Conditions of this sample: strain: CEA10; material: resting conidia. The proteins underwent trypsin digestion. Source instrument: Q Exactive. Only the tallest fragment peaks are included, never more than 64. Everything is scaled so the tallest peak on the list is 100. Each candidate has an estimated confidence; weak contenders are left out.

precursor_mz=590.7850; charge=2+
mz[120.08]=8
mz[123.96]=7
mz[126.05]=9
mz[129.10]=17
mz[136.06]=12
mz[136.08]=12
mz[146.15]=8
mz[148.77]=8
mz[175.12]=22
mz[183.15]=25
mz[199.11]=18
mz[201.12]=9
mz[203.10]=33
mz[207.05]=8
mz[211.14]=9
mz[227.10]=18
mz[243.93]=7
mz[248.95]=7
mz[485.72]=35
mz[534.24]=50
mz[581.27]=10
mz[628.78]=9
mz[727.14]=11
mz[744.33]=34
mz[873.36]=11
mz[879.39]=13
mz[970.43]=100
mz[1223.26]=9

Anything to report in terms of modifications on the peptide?
None to report.

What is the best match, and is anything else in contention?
{"IPPEYGYGER": "99%"}

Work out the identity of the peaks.
970.43: y8; 534.24: y9^2; 485.72: y8^2; 744.33: y6; 183.15: a2; 175.12: y1; 199.11: int(PE-CO); 227.10: int(PE); 136.08: imm. Y; 873.36: y7; 581.27: y5; 211.14: b2

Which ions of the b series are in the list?
b2.